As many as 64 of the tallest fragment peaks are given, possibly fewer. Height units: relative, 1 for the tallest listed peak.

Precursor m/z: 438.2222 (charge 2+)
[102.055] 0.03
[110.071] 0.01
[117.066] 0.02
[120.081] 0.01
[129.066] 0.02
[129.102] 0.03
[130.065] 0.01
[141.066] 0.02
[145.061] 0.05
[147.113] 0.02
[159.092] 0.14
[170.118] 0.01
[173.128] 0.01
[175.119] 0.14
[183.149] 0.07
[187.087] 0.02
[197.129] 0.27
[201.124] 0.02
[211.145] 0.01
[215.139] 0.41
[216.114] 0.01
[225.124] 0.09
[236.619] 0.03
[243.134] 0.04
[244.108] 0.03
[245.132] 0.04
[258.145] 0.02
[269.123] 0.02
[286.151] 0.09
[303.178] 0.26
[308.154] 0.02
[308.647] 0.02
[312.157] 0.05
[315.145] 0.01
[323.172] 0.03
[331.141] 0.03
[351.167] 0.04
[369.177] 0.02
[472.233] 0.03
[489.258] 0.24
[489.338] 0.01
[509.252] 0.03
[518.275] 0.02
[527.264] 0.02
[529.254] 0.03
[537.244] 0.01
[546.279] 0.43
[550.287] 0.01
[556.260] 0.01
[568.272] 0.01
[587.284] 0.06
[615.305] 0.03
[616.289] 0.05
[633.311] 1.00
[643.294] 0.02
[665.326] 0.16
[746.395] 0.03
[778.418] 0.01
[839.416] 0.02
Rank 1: ELSGWQR, probability 99%
Mods: none
Mass error: +0.2 ppm
Share of listed intensity explained: 76%
Bond coverage: 6 of 6
Protein match: Tight junction protein 2 (Tjp2, A0A3B2WCN9)
Protein positions: 14-20
Neutral mass: 874.430 Da
Fragment matches:
- a1, 102.055
- int. SG-CO, 117.066
- int. SG, 145.061
- immonium W, 159.092
- int. LS-CO, 173.128
- y1, 175.119
- int. LS, 201.124
- a2, 215.139
- int. GW-CO, 216.114
- b2-H2O, 225.124
- b2, 243.134
- int. GW, 244.108
- int. LSG, 258.145
- y2-NH3, 286.151
- y2, 303.178
- y5-H2O++, 308.154
- y5-NH3++, 308.647
- b3-H2O, 312.157
- int. WQ, 315.145
- int. SGW, 331.141
- b4-H2O, 369.177
- y3-NH3, 472.233
- y3, 489.258
- y4-NH3, 529.254
- y4, 546.279
- y5-H2O, 615.305
- y5-NH3, 616.289
- y5, 633.311
- y6, 746.395

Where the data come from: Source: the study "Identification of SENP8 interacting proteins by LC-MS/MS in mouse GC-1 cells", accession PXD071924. Sample from Mus musculus. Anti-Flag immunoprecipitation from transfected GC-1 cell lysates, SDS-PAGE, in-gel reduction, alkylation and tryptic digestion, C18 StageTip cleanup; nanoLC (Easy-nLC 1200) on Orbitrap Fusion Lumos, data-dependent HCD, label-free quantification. Experimental condition: strain: GC-1 spermatogonial cell line; material: cell lysate; extract: anti-Flag immunoprecipitation, in-gel digest. The peptides result from digestion with trypsin. Tandem mass spectra were obtained on Orbitrap Fusion Lumos. These are deconvoluted peaks, so an ion of higher charge, the precursor included, can appear at its 1+ m/z.